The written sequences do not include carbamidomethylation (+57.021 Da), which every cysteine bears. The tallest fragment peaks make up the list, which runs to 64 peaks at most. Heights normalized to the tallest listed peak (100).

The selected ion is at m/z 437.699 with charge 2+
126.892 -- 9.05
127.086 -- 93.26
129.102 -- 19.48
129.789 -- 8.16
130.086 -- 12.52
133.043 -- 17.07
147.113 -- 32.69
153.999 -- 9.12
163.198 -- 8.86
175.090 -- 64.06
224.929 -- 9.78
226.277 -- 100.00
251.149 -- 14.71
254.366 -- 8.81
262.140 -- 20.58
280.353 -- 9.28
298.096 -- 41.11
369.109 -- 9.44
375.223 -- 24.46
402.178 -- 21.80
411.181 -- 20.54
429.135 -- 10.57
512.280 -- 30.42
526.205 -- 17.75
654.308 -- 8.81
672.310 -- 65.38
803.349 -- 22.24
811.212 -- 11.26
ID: AMCHLDK
P(correct): 0.99
Molecular formula: C35H59N11O11S2 | Calculated mass: 873.3837 Da | Intensity explained: 60% | Backbone bonds with an ion: 6 of 6 | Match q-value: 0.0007 | Measured neutral mass: 873.383 Da | Order not shown by the fragments: none
Fragment ions: 672.310 is y5 | 175.090 is a2 | 298.096 is int(CH) | 147.113 is y1 | 512.280 is y4 | 375.223 is y3 | 803.349 is y6 | 402.178 is y6^2+ | 262.140 is y2 | 411.181 is int(CHL) | 129.102 is y1-H2O | 526.205 is int(CHLD) | 133.043 is imm. C(cam) | 251.149 is int(HL) | 130.086 is y1-NH3 | 429.135 is int(MCH)

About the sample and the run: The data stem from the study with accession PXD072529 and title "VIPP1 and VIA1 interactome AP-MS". Species listed for the study: Synechocystis sp. PCC 6803 and Chlamydomonas reinhardtii. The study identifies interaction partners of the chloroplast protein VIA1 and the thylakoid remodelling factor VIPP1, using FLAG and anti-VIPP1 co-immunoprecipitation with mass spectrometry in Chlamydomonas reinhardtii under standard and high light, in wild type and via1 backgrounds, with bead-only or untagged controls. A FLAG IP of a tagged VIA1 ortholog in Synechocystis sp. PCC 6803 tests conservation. Conditions of this sample: extract: co-immunoprecipitation eluate, in-gel trypsin digest. For digestion, trypsin was used. Fragment ions were generated by HCD.